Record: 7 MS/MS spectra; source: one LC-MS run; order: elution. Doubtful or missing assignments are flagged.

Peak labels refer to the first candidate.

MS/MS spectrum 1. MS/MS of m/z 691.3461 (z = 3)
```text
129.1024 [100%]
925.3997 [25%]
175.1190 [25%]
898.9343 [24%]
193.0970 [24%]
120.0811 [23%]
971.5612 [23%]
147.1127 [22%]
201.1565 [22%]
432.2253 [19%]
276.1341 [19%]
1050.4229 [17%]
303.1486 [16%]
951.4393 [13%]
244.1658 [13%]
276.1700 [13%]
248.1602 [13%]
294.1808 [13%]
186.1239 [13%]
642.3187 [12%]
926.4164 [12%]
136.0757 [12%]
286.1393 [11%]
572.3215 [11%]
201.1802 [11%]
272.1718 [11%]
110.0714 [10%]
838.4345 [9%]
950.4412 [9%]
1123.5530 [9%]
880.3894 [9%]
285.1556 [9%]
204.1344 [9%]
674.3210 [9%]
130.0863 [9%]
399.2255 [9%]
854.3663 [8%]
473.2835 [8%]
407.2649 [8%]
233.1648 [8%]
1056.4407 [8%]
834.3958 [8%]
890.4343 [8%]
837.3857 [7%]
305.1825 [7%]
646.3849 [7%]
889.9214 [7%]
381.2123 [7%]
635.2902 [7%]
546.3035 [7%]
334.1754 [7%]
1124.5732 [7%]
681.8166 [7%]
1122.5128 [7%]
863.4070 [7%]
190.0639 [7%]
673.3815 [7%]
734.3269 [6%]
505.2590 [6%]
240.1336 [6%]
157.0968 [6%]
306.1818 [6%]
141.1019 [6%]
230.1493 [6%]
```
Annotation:
| m/z | ion |
|---|---|
| 147.1127 | y1 +K |
| 248.1602 | y2 +T |
| 572.3215 | y10^2 |
| 898.9343 | y15^2 |
| 276.1700 | b2 +FK |
| 863.4070 | b14^2 |
| 129.1024 | y1-H2O |
| 130.0863 | y1-NH3 |
| 230.1493 | y2-H2O |
| 110.0714 | Imm-H |
| 120.0811 | Imm-F |
Rank 1: FKENSEH(cam)PEKVDDLVTK, probability 15%; FKENSE(cam)HPEKVDDLVTK, probability 5%; FKE(cam)NSEHPEKVDDLVTK, probability 5%
Too few site-determining ions to place the modification firmly.

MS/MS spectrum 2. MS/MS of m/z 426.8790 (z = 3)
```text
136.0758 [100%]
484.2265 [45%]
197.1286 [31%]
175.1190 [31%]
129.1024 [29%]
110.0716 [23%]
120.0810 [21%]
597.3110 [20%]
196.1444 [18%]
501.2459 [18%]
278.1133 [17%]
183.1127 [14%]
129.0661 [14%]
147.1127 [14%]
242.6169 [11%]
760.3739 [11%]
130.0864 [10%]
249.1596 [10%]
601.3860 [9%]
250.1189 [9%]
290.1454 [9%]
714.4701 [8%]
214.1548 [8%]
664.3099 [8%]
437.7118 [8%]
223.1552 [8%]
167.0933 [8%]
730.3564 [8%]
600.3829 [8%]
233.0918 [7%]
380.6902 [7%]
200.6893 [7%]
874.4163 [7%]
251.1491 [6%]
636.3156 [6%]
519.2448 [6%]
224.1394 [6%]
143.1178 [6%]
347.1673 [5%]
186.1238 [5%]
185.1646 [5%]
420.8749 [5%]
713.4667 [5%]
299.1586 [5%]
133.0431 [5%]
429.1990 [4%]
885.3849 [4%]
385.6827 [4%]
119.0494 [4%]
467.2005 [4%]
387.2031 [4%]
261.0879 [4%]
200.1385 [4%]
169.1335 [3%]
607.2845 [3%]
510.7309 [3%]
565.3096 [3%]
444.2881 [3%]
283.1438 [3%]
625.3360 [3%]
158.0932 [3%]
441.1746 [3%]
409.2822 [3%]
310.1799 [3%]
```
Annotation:
| m/z | ion |
|---|---|
| 175.1190 | y1 +R |
| 290.1454 | y2 +D |
| 484.2265 | y3 +H(cam) |
| 242.6169 | y3^2 |
| 597.3110 | y4 +I |
| 299.1586 | y4^2 |
| 760.3739 | y5 +Y |
| 380.6902 | y5^2 |
| 874.4163 | y6 +N |
| 437.7118 | y6^2 |
| 519.2448 | y7^2 +Y |
| 158.0932 | y1-NH3 |
| 467.2005 | y3-NH3 |
| 429.1990 | y6-NH3^2 |
| 510.7309 | y7-NH3^2 |
| 224.1394 | b2-H2O |
| 387.2031 | b3-H2O |
| 501.2459 | b4-H2O |
| 664.3099 | b5-H2O |
| 214.1548 | a2 |
| 420.8749 | precursor-H2O^3 |
| 250.1189 | YN-CO internal |
| 278.1133 | YN internal |
| 441.1746 | YNY internal |
| 110.0716 | Imm-H |
| 136.0758 | Imm-Y |
Rank 1: QIYNYIH(cam)DR, probability 50%; QIYNYIHD(cam)R, probability 20%
Too few site-determining ions to place the modification firmly.

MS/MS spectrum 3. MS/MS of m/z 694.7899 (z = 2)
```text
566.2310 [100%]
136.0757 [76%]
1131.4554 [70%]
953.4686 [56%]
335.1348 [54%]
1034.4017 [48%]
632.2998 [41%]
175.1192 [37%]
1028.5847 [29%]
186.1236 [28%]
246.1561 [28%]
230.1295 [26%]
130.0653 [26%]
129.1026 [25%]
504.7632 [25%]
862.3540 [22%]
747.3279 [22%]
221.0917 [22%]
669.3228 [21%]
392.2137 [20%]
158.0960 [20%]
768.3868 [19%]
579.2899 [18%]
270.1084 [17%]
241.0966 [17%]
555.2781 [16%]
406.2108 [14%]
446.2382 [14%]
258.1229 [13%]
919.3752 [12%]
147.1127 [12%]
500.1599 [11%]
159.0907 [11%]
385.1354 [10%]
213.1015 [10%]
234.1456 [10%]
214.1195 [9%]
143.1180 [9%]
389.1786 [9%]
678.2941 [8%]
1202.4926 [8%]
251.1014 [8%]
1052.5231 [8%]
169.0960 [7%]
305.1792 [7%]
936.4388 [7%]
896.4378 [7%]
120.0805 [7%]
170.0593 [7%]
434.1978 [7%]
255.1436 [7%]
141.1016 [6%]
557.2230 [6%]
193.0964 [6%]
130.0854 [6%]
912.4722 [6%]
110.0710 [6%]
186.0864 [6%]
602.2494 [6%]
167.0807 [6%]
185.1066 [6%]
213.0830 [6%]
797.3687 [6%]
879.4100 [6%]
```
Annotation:
| m/z | ion |
|---|---|
| 175.1192 | y1 +R |
| 246.1561 | y2 +A |
| 446.2382 | y4 +AE |
| 632.2998 | y6 +GE |
| 747.3279 | y7 +D |
| 862.3540 | y8 +D |
| 1034.4017 | y9 +D(cam) |
| 1131.4554 | y10 +P |
| 566.2310 | y10^2 |
| 1202.4926 | y11 +A |
| 258.1229 | b2 +WA |
| 557.2230 | y10-H2O^2 |
| 230.1295 | a2 |
| 385.1354 | PD(cam)D internal |
| 500.1599 | PD(cam)DD internal |
| 159.0907 | Imm-W |
Rank 1: WAPD(cam)DDGEAEAR, probability 35%; WAPDD(cam)DGEAEAR, probability 35%
Too few site-determining ions to place the modification firmly.

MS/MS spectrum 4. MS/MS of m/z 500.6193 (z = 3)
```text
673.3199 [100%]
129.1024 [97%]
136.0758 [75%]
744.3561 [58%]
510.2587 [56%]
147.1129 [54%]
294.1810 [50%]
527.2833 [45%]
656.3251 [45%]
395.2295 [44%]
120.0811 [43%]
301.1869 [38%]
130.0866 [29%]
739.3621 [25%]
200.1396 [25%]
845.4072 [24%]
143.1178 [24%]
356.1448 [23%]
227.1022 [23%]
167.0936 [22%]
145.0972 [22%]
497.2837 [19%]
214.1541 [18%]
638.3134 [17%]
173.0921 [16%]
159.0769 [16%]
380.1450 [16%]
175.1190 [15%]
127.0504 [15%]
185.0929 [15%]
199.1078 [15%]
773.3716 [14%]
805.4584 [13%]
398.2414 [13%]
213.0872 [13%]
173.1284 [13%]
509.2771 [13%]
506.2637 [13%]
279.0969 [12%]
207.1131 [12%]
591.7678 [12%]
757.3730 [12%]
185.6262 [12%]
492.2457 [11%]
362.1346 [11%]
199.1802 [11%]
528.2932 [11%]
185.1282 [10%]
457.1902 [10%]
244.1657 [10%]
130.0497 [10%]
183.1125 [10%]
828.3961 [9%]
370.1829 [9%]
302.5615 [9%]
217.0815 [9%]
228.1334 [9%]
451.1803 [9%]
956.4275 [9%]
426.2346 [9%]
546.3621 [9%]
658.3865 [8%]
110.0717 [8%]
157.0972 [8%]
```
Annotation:
| m/z | ion |
|---|---|
| 147.1129 | y1 +K |
| 546.3621 | y5 |
| 658.3865 | y12^2 |
| 185.0929 | b2 +SP |
| 129.1024 | y1-H2O |
| 130.0866 | y1-NH3 |
| 157.0972 | a2 |
Rank 1: SPVQVTGE(cam)VTGLKK, probability 30%; (cam)-SPVQVTGEVTGLKK, probability 5%
Too few site-determining ions to place the modification firmly.

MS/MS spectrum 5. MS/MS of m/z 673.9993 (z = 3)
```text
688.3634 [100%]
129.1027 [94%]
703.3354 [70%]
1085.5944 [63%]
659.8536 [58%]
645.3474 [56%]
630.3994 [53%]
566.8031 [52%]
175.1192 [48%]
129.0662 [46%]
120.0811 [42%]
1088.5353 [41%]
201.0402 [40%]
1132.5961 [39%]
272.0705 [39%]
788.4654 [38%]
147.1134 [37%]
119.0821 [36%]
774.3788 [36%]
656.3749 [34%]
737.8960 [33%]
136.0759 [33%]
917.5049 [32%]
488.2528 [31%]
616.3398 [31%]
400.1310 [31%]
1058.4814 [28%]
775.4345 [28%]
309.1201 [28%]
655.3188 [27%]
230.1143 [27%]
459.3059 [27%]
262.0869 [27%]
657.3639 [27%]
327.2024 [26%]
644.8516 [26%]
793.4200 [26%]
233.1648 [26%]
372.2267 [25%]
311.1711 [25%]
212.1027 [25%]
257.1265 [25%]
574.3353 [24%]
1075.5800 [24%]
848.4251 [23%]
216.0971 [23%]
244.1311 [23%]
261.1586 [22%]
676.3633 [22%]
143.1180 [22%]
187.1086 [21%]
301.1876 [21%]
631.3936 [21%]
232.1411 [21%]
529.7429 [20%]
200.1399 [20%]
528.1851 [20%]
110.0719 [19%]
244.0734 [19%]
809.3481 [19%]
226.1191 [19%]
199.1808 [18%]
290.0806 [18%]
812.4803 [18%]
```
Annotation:
| m/z | ion |
|---|---|
| 175.1192 | y1 +R |
| 459.3059 | y3 +K(cam)V |
| 574.3353 | y4 +D |
| 788.4654 | y6 +TI |
| 917.5049 | y7 +E |
| 1132.5961 | y9 +SQ |
| 566.8031 | y9^2 |
| 616.3398 | y10^2 +V |
| 644.8516 | y11^2 +G |
| 688.3634 | y12^2 +S |
| 737.8960 | y13^2 +V |
| 290.0806 | b2 +EC(cam) |
| 793.4200 | y14-NH3^2 |
| 272.0705 | b2-H2O |
| 400.1310 | b3-H2O |
| 528.1851 | b4-H2O |
| 262.0869 | a2 |
| 226.1191 | VSG-H2O internal |
| 244.1311 | VSG internal |
Rank 1: EC(cam)QQVSGVSQETIDK(cam)VR, probability 65%; EC(cam)QQVSGVSQETID(cam)KVR, probability 10%
Too few site-determining ions to place the modification firmly.

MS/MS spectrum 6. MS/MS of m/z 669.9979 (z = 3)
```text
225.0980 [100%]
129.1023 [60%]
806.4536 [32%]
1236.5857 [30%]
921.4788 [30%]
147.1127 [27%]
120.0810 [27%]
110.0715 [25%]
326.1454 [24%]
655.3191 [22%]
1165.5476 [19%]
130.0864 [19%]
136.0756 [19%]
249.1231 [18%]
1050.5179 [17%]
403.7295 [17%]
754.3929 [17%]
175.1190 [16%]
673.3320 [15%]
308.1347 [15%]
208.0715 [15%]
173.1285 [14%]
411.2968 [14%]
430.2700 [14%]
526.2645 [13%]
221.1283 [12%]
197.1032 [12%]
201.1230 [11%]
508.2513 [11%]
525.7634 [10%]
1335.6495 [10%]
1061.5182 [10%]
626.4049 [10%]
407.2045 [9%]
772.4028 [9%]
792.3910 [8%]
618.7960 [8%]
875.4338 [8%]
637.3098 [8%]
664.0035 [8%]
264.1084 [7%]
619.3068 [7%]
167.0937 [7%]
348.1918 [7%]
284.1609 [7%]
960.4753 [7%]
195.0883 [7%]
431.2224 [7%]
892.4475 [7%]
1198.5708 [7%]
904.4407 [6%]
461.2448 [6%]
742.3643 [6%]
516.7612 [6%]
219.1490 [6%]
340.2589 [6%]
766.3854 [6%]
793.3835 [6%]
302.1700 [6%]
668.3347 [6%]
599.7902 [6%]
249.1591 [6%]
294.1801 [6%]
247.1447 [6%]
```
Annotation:
| m/z | ion |
|---|---|
| 147.1127 | y1 +K |
| 430.2700 | y4 +PSV |
| 806.4536 | y7 +GYR |
| 403.7295 | y7^2 |
| 921.4788 | y8 +N(deam) |
| 461.2448 | y8^2 |
| 1050.5179 | y9 +E |
| 525.7634 | y9^2 |
| 1165.5476 | y10 +D |
| 1236.5857 | y11 +A |
| 618.7960 | y11^2 |
| 1335.6495 | y12 +V |
| 668.3347 | y12^2 |
| 792.3910 | y14^2 +TF |
| 892.4475 | y16^2 +TV |
| 225.0980 | b2 +SH |
| 326.1454 | b3 +T |
| 526.2645 | b5 +VT |
| 673.3320 | b6 +F |
| 772.4028 | b7 +V |
| 129.1023 | y1-H2O |
| 130.0864 | y1-NH3 |
| 904.4407 | y8-NH3 |
| 516.7612 | y9-H2O^2 |
| 308.1347 | b3-H2O |
| 407.2045 | b4-H2O |
| 508.2513 | b5-H2O |
| 655.3191 | b6-H2O |
| 754.3929 | b7-H2O |
| 197.1032 | a2 |
| 173.1285 | TV-CO internal |
| 201.1230 | TV internal |
| 219.1490 | FV-CO internal |
| 221.1283 | TF-CO internal |
| 247.1447 | FV internal |
| 249.1231 | TF internal |
| 284.1609 | PSV internal |
| 302.1700 | TVT internal |
| 348.1918 | VTF internal |
| 110.0715 | Imm-H |
| 120.0810 | Imm-F |
| 136.0756 | Imm-Y |
Rank 1: SHTVTFVADEN(deam)GYRPSVK, probability 99%
Modified residues: deamidation on N11 | Molecular formula: C88H134N24O30 | Calculated mass: 2006.9698 Da | Intensity explained: 80%

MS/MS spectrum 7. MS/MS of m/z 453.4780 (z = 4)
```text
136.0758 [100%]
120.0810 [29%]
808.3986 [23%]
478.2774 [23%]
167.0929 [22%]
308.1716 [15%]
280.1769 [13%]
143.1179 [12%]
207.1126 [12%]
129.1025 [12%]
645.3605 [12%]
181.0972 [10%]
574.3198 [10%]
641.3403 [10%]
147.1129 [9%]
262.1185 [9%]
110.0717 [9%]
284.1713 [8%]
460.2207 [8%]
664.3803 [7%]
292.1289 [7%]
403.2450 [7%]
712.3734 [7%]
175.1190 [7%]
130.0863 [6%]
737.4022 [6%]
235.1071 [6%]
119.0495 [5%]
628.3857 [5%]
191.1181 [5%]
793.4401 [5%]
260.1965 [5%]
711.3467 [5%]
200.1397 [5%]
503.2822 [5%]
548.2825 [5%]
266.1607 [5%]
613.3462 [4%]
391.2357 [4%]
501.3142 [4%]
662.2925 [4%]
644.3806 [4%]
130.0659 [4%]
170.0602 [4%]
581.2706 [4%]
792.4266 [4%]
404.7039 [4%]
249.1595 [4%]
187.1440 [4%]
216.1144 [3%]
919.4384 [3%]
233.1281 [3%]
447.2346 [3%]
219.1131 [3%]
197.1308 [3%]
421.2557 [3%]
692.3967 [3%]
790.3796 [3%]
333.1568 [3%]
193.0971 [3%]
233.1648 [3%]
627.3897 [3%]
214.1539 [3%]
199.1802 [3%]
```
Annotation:
| m/z | ion |
|---|---|
| 147.1129 | y1 +K |
| 284.1713 | y2 +H |
| 447.2346 | y3 +Y |
| 548.2825 | y4 +T |
| 711.3467 | y5 +Y |
| 808.3986 | y6 +P |
| 404.7039 | y6^2 |
| 308.1716 | b2 +(cam)-HL |
| 421.2557 | b3 +L |
| 478.2774 | b4 +G |
| 641.3403 | b5 +Y |
| 712.3734 | b6 +A |
| 129.1025 | y1-H2O |
| 130.0863 | y1-NH3 |
| 266.1607 | y2-H2O |
| 919.4384 | y7-NH3 |
| 460.2207 | y7-NH3^2 |
| 403.2450 | b3-H2O |
| 167.0929 | a1 |
| 280.1769 | a2 |
| 613.3462 | a5 |
| 207.1126 | YA-CO internal |
| 235.1071 | YA internal |
| 292.1289 | YQ internal |
| 662.2925 | PYTYH internal |
| 110.0717 | Imm-H |
| 136.0758 | Imm-Y |
Rank 1: (cam)-HLLGYAYQPYTYHK, probability 40%; H(cam)LLGYAYQPYTYHK, probability 35%
Too few site-determining ions to place the modification firmly.

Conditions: Species sampled: Tenebrio molitor. Gonad proteins digested to peptides; EASY-nLC 1200 with C18 trap and 15 cm analytical column, 120-min gradient, Q Exactive HF, data-dependent acquisition. Experimental condition: material: ovary; time: 1 days post-eclosion. enzyme=trypsin. Which instrument and fragmentation? Q Exactive HF and HCD.